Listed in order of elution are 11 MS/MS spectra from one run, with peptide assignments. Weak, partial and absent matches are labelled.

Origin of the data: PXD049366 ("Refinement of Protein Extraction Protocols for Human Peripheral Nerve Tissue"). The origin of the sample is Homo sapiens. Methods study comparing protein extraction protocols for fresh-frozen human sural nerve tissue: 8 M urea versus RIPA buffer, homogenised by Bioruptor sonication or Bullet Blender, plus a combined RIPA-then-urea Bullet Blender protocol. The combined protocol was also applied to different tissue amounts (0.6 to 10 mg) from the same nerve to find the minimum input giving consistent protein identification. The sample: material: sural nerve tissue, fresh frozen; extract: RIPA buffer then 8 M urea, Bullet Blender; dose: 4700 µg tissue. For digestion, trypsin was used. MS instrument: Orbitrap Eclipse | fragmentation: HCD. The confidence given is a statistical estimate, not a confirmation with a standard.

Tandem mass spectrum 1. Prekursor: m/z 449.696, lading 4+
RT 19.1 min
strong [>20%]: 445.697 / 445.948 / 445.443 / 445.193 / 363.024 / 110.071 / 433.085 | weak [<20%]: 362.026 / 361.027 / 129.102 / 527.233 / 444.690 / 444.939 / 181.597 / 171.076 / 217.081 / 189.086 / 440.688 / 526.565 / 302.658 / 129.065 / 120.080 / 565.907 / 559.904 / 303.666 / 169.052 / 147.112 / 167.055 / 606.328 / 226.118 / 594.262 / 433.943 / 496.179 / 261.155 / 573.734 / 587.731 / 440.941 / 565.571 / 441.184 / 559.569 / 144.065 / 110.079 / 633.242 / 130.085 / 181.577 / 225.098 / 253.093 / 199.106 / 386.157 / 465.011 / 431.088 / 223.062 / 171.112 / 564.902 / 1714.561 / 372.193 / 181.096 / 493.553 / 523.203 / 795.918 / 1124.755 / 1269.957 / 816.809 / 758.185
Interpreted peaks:
m/z 147.112: y1 +K
m/z 261.155: y2 +N
m/z 606.328: y5 +PTF
m/z 303.666: y5^2
m/z 372.193: y6^2 +H
m/z 493.553: y12^3
m/z 527.233: y13^3 +T
m/z 565.571: y14^3 +D
m/z 217.081: b2 +TD
m/z 129.102: y1-18
m/z 130.085: y1-17
m/z 816.809: b14-17^2
m/z 189.086: a2
m/z 445.193: precursor-18^4
m/z 445.443: precursor-17^4
m/z 496.179: int(HDQD)
m/z 110.071: imm H
m/z 120.080: imm F
m/z 565.907: y14^3+i
Call: TDTSH(ox)HDQDHPTFNK
Chance of being right: 35%
Lower-ranked matches: TDTSHH(ox)DQDHPTFNK (35%)
The doubt is over which residue is modified.

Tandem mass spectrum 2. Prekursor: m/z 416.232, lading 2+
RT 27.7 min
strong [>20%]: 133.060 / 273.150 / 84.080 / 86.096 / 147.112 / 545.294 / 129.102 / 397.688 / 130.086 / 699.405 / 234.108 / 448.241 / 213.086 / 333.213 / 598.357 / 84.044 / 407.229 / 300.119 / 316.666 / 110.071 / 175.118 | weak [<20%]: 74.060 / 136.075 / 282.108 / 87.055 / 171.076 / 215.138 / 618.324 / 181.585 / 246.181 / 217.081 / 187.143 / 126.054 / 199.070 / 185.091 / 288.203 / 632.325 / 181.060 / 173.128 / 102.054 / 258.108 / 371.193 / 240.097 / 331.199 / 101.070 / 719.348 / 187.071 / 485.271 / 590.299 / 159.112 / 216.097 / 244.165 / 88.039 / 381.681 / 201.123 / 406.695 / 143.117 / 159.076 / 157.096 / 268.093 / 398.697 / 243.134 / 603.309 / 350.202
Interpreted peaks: no ion series assigned
Call: unknown

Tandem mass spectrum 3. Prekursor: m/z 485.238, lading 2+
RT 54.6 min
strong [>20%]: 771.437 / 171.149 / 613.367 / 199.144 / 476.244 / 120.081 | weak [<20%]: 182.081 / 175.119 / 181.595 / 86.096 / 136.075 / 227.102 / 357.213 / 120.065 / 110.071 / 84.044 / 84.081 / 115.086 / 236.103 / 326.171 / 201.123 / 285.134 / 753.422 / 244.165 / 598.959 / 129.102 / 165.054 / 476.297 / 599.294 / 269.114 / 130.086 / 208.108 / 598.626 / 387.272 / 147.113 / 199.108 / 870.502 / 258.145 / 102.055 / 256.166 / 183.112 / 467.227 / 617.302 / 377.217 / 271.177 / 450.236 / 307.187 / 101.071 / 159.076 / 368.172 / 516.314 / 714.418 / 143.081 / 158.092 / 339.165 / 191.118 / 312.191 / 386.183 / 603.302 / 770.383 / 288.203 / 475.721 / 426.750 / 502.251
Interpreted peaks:
m/z 182.081: y1 +Y
m/z 269.114: y2 +S
m/z 285.134: b2 +FH
m/z 386.183: b3 +T
m/z 368.172: b3-18
m/z 770.383: b7-18
m/z 86.096: imm L/I
m/z 110.071: imm H
m/z 120.081: imm F
m/z 136.075: imm Y
Call: FHTITTSY
Chance of being right: 40%

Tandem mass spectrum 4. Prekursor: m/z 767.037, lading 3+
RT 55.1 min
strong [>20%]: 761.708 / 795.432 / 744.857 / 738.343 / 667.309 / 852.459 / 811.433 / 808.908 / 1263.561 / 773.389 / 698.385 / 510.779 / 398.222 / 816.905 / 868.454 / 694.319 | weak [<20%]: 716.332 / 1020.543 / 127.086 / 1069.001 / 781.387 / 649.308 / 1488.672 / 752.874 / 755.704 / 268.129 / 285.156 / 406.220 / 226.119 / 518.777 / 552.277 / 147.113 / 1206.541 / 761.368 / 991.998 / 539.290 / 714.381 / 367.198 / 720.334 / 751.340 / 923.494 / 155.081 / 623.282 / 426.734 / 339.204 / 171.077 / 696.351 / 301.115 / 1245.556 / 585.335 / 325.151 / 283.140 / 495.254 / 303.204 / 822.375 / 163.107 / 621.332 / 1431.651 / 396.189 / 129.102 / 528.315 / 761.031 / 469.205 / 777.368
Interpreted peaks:
m/z 147.113: y1 +K
m/z 303.204: y3 +GV
m/z 528.315: y5 +PQ
m/z 585.335: y6 +G
m/z 698.385: y7 +P(ox)
m/z 795.432: y8 +P
m/z 398.222: y8^2
m/z 852.459: y9 +G
m/z 426.734: y9^2
m/z 923.494: y10 +A
m/z 1020.543: y11 +P
m/z 510.779: y11^2
m/z 539.290: y12^2 +G
m/z 696.351: y16^2
m/z 752.874: y17^2 +P(ox)
m/z 781.387: y18^2 +G
m/z 816.905: y19^2 +A
m/z 301.115: b4
m/z 667.309: b8
m/z 738.343: b9 +A
m/z 129.102: y1-18
m/z 720.334: b9-18
m/z 761.031: precursor-18^3
m/z 761.368: precursor-17^3
m/z 127.086: int(GP-28)
m/z 155.081: int(GP)
m/z 171.077: int(P(ox)G)
m/z 226.119: int(PQ)
m/z 268.129: int(GPP(ox))
m/z 283.140: int(GPQ)
m/z 285.156: int(QGV)
m/z 325.151: int(GGPP(ox))
m/z 367.198: int(PP(ox)GV)
m/z 396.189: int(P(ox)GPQ)
m/z 469.205: int(P(ox)GGSGP)
m/z 495.254: int(PP(ox)GVAG)
m/z 552.277: int(P(ox)GPQGV)
Call: GEGGPP(ox)GVAGP(ox)P(ox)GGSGPAGPP(ox)GPQGVK
Chance of being right: 65%

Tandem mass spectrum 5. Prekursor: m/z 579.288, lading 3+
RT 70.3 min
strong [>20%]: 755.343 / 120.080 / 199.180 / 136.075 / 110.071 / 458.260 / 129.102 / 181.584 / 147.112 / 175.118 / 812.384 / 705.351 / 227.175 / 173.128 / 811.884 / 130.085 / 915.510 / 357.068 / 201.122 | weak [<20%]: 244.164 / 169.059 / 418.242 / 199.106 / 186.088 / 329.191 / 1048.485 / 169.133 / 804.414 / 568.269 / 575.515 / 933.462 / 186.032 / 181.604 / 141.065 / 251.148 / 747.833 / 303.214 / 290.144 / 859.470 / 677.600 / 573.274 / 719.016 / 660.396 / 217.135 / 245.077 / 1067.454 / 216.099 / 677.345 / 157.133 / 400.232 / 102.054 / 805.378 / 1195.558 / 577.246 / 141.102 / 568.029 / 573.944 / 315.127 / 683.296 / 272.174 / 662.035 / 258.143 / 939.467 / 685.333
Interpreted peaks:
m/z 147.112: y1 +K
m/z 303.214: y2 +R
m/z 418.242: y3 +D
m/z 705.351: y6 +TAD
m/z 804.414: y7 +V
m/z 933.462: y8 +E
m/z 1048.485: y9 +D
m/z 1195.558: y10 +F
m/z 755.343: y13^2 +GQE
m/z 811.884: y14^2 +L
m/z 227.175: b2 +IL
m/z 129.102: y1-18
m/z 130.085: y1-17
m/z 400.232: y3-18
m/z 199.180: a2
m/z 315.127: int(GQE)
m/z 102.054: imm E
m/z 120.080: imm F
m/z 812.384: y14^2+i
Call: ILGQEFDEVTADDRK
Chance of being right: 99%
PTMs: none; Cleavage: one end was not made by the enzyme

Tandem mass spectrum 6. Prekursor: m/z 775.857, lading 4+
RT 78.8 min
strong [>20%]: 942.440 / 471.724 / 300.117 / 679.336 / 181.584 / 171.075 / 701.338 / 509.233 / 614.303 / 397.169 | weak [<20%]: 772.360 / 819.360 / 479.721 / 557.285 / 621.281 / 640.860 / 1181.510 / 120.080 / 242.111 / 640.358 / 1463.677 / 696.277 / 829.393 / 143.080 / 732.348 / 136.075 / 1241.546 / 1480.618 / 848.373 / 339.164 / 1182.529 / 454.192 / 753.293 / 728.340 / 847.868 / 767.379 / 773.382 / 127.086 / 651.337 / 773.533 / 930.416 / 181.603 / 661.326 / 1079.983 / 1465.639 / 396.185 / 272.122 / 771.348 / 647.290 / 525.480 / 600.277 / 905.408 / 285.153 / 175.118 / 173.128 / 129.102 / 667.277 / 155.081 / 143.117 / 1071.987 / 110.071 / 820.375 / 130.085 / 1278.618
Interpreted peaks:
m/z 175.118: y1 +R
m/z 557.285: y5
m/z 614.303: y6 +G
m/z 701.338: y7 +S
m/z 829.393: y9 +GA
m/z 942.440: y10 +P(ox)
m/z 471.724: y10^2
m/z 1241.546: y13 +P(ox)GE
m/z 621.281: y13^2
m/z 819.360: y17^2
m/z 847.868: y18^2 +G
m/z 1465.639: y31^2
m/z 679.336: b8
m/z 1278.618: b14
m/z 1463.677: b16 +QG
m/z 661.326: b8-18
m/z 143.117: a2
m/z 651.337: a8
m/z 771.348: precursor-18^4
m/z 127.086: int(PG-28)
m/z 143.080: int(P(ox)G-28)
m/z 155.081: int(PG)
m/z 171.075: int(P(ox)G)
m/z 242.111: int(GAP(ox))
m/z 300.117: int(P(ox)GE)
m/z 339.164: int(P(ox)PGA)
m/z 396.185: int(P(ox)GPQ)
m/z 397.169: int(PP(ox)GE)
m/z 509.233: int(P(ox)GP(ox)PGA)
m/z 600.277: int(P(ox)GPQGF)
m/z 120.080: imm F
m/z 848.373: y18^2+i
Call: GLP(ox)GP(ox)PGAP(ox)GPQGFQGPP(ox)GEP(ox)GEP(ox)GASGPMGPR
Chance of being right: 20%
Lower-ranked matches: GLP(ox)GPP(ox)GAP(ox)GPQGFQGP(ox)PGEP(ox)GEP(ox)GASGPMGPR (20%)
The doubt is over which residue is modified.

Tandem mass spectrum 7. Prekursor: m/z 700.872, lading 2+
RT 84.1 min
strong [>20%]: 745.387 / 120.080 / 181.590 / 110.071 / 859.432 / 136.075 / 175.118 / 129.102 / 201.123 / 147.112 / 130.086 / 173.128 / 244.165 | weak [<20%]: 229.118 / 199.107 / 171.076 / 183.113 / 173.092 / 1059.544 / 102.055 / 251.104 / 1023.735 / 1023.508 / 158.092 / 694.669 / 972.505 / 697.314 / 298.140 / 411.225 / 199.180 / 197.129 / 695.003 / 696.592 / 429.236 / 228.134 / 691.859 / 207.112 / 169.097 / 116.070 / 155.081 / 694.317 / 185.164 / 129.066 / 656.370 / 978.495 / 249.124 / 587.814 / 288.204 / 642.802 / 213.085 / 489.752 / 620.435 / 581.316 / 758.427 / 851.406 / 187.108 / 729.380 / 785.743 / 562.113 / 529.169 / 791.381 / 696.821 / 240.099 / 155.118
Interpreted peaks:
m/z 175.118: y1 +R
m/z 745.387: y7
m/z 859.432: y8 +N
m/z 972.505: y9 +L
m/z 1059.544: y10 +S
m/z 229.118: b2 +LD
m/z 429.236: b4 +LS
m/z 656.370: b6 +LN
m/z 158.092: y1-17
m/z 411.225: b4-18
m/z 201.123: a2
m/z 691.859: precursor-18^2
m/z 102.055: imm E
Call: LDLSLNPSGEVTR
Chance of being right: 99%
PTMs: none; Cleavage: one end was not made by the enzyme

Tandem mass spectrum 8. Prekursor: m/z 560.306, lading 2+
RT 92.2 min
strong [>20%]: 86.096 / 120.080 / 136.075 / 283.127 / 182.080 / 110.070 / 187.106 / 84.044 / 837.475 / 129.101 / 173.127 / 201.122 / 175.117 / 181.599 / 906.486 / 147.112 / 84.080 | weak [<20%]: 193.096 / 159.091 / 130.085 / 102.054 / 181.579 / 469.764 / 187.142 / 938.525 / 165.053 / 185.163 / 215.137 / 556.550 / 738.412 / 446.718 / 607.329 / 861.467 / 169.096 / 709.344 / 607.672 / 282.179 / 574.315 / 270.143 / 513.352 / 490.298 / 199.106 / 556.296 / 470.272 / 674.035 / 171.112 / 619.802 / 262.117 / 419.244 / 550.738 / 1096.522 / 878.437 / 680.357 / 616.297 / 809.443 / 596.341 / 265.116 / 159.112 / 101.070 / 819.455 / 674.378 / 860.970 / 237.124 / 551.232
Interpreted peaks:
m/z 182.080: y1 +Y
m/z 283.127: y2 +T
m/z 199.106: b2 +TP
m/z 270.143: b3 +A
m/z 596.341: b6 +LVN
m/z 738.412: b8 +AA
m/z 837.475: b9 +V
m/z 938.525: b10 +T
m/z 265.116: y2-18
m/z 819.455: b9-18
m/z 171.112: a2
m/z 282.179: int(PAL)
m/z 86.096: imm L/I
m/z 136.075: imm Y
Call: TPALVNAAVTY
Chance of being right: 99%
PTMs: none; Cleavage: one end was not made by the enzyme

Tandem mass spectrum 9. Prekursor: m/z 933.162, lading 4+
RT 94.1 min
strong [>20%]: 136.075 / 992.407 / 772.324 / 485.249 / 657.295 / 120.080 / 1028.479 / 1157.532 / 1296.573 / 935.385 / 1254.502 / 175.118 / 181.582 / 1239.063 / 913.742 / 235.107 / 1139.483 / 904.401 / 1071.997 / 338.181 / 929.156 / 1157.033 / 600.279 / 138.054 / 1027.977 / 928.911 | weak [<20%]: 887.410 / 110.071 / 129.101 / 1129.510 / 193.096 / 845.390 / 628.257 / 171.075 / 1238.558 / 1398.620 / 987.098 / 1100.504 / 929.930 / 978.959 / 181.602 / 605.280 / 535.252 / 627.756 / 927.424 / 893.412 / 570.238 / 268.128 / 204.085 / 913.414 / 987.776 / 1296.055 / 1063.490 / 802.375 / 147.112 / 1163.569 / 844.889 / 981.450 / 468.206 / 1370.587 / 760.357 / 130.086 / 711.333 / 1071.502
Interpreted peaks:
m/z 175.118: y1 +R
m/z 338.181: y2 +Y
m/z 485.249: y3 +F
m/z 600.279: y4 +D
m/z 657.295: y5 +G
m/z 772.324: y6 +D
m/z 935.385: y7 +Y
m/z 992.407: y8 +G
m/z 1139.483: y9 +F
m/z 570.238: y9^2
m/z 1254.502: y10 +D
m/z 627.756: y10^2
m/z 605.280: b6
m/z 887.410: b10
m/z 711.333: b16^2
m/z 844.889: b19^2 +P(ox)PG
m/z 893.412: b20^2 +P
m/z 1027.977: b23^2 +P(ox)GV
m/z 1071.502: b24^2 +S
m/z 1157.033: b27^2 +GGG
m/z 1238.558: b28^2 +Y
m/z 928.911: precursor-17^4
m/z 171.075: int(P(ox)G)
m/z 268.128: int(GPP(ox))
m/z 535.252: int(PP(ox)GPP(ox)G)
m/z 110.071: imm H
m/z 120.080: imm F
m/z 136.075: imm Y
m/z 628.257: y10^2+i
m/z 845.390: b19^2+i
m/z 929.156: precursor-17^4+i
m/z 1071.997: b24^2+i
m/z 1157.532: b27^2+i
m/z 1239.063: b28^2+i
Call: GPQGHQGPAGPP(ox)GPP(ox)GP(ox)PGPP(ox)GVSGGGYDFGYDGDFYR
Chance of being right: 15%
Lower-ranked matches: GPQGHQGPAGP(ox)P(ox)GPPGPP(ox)GPP(ox)GVSGGGYDFGYDGDFYR (15%)
The doubt is over which residue is modified.

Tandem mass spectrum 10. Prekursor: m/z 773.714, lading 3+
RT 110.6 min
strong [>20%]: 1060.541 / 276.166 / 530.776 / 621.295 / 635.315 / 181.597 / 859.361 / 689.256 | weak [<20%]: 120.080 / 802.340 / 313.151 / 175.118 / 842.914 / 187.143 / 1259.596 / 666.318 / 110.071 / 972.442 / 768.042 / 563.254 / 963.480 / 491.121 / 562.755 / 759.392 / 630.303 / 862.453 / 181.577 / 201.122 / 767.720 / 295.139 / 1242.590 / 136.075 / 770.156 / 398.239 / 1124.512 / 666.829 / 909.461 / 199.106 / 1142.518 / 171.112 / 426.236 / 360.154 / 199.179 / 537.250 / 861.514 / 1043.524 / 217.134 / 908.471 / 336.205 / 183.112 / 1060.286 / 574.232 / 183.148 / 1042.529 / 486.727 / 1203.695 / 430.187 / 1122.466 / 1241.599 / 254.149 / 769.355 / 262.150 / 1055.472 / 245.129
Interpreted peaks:
m/z 175.118: y1 +R
m/z 276.166: y2 +T
m/z 635.315: y5 +PFD
m/z 862.453: y7 +NI
m/z 963.480: y8 +T
m/z 1060.541: y9 +P
m/z 530.776: y9^2
m/z 759.392: y14^2
m/z 336.205: b3 +VVH
m/z 574.232: b5 +C(triox)S
m/z 689.256: b6 +D
m/z 802.340: b7 +L
m/z 859.361: b8 +G
m/z 430.187: b8^2
m/z 972.442: b9 +L
m/z 486.727: b9^2
m/z 537.250: b10^2 +T
m/z 1259.596: b12 +SV
m/z 630.303: b12^2
m/z 842.914: b16^2
m/z 1042.529: y9-18
m/z 1043.524: y9-17
m/z 908.471: y17-17^2
m/z 1055.472: b10-18
m/z 1142.518: b11-18
m/z 1241.599: b12-18
m/z 621.295: b12-18^2
m/z 767.720: precursor-18^3
m/z 768.042: precursor-17^3
m/z 171.112: int(LG)
m/z 199.106: int(PT)
m/z 217.134: int(PF-28)
m/z 245.129: int(PF)
m/z 295.139: int(PTN-18)
m/z 313.151: int(PTN)
m/z 360.154: int(PFD)
m/z 426.236: int(PTNI)
m/z 491.121: int(HC(triox)SD)
m/z 110.071: imm H
m/z 120.080: imm F
Call: VVHC(triox)SDLGLTSVPTNIPFDTR
Chance of being right: 85%
PTMs: trioxidation on C4

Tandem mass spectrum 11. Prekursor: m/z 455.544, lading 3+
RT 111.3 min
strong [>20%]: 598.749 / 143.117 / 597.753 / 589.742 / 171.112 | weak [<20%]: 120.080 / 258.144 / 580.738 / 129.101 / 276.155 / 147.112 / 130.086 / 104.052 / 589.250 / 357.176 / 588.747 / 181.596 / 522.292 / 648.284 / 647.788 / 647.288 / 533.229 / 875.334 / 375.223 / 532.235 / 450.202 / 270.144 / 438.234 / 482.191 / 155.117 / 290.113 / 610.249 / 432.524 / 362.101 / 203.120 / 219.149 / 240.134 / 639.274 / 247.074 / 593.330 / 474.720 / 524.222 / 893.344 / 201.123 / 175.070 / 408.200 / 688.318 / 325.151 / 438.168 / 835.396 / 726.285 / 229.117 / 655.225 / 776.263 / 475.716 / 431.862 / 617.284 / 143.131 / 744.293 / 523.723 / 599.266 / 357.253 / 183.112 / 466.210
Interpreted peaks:
m/z 147.112: y1 +K
m/z 276.155: y2 +E
m/z 375.223: y3 +V
m/z 522.292: y4 +F
m/z 593.330: y5 +A
m/z 474.720: y8^2 +D(na)FA
m/z 532.235: y9^2 +D
m/z 597.753: y10^2 +M
m/z 647.288: y11^2 +V
m/z 431.862: y11^3
m/z 171.112: b2 +AV
m/z 129.101: y1-18
m/z 130.086: y1-17
m/z 258.144: y2-18
m/z 466.210: y8-17^2
m/z 523.723: y9-17^2
m/z 588.747: y10-18^2
m/z 589.250: y10-17^2
m/z 143.117: a2
m/z 201.123: int(VE-28)
m/z 229.117: int(VE)
m/z 247.074: int(MD)
m/z 104.052: imm M
m/z 120.080: imm F
m/z 647.788: y11^2+i
m/z 648.284: y11^2+2i
Call: AVMDDFAAFVEK with a sodium ion in place of a proton (+21.982 Da); the site is not settled
Chance of being right: 90%